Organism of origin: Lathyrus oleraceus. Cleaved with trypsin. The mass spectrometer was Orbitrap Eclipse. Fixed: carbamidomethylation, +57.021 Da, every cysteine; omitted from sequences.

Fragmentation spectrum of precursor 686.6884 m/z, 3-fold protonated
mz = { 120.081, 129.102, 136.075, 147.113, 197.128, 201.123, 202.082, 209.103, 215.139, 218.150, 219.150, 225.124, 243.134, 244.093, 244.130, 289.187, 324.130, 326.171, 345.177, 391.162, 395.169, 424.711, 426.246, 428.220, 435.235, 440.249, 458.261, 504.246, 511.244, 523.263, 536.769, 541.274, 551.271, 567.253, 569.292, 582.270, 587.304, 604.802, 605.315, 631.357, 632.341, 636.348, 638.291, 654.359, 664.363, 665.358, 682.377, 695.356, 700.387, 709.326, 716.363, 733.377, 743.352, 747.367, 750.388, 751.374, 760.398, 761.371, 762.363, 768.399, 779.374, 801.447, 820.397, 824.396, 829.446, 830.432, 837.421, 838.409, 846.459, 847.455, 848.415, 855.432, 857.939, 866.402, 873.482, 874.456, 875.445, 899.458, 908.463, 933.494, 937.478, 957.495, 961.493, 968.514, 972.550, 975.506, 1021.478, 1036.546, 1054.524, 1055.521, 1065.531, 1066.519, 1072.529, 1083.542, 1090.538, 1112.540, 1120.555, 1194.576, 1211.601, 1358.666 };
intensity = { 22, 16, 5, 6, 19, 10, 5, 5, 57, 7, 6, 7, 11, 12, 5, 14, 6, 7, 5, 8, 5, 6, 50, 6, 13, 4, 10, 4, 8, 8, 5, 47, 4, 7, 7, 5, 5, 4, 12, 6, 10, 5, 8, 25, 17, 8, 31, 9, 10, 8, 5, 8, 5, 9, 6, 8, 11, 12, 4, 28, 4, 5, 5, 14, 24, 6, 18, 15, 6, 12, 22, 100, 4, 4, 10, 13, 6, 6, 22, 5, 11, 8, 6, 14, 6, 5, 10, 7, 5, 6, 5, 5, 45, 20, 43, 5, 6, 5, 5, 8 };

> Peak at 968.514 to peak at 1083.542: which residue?
The gap comes to 115.028. The residue that fits is aspartate (D), residue mass 115.027.

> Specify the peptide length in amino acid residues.
The peptide is 18 residues long.

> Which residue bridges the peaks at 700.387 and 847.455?
The difference is 147.068, which corresponds to phenylalanine (F), residue mass 147.068.

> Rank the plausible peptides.
1. ELTDKLFQDISNLDHAAK [firm]

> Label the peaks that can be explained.
- F immonium, 120.081
- y1-H2O, 129.102
- y1, 147.113
- y2-NH3, 201.123
- int. SN, 202.082
- int. HA, 209.103
- a2, 215.139
- y2, 218.150
- b2-H2O, 225.124
- b2, 243.134
- int. QD, 244.093
- int. DK, 244.130
- y3, 289.187
- int. DHA, 324.130
- b3-H2O, 326.171
- int. TDK, 345.177
- int. FQD, 391.162
- int. DHAA, 395.169
- y4, 426.246
- y8++, 428.220
- int. LTDK, 458.261
- int. LFQD, 504.246
- y5-H2O, 523.263
- b9-H2O++, 536.769
- y5, 541.274
- b5-H2O, 569.292
- b5, 587.304
- y6-H2O, 636.348
- y6, 654.359
- b6-H2O, 682.377
- b6, 700.387
- y7-H2O, 750.388
- y7-NH3, 751.374
- y7, 768.399
- b7-H2O, 829.446
- b7-NH3, 830.432
- y8-H2O, 837.421
- y8-NH3, 838.409
- b7, 847.455
- y8, 855.432
- y15++, 857.939
- y16-H2O++, 899.458
- y16++, 908.463
- b8-H2O, 957.495
- y9, 968.514
- b8, 975.506
- y10-H2O, 1065.531
- y10-NH3, 1066.519
- b9-H2O, 1072.529
- y10, 1083.542
- b9, 1090.538
- y11-NH3, 1194.576
- y11, 1211.601
- y12, 1358.666
Probably mixed in: GRPYEASLM(ox)VLELM(ox)PYR, charge 3, m/z 686.34; its peaks: y3 435.235, y4 582.270, y5 695.356, y6 824.396, y7 937.478, b9 1021.478, y8 1036.546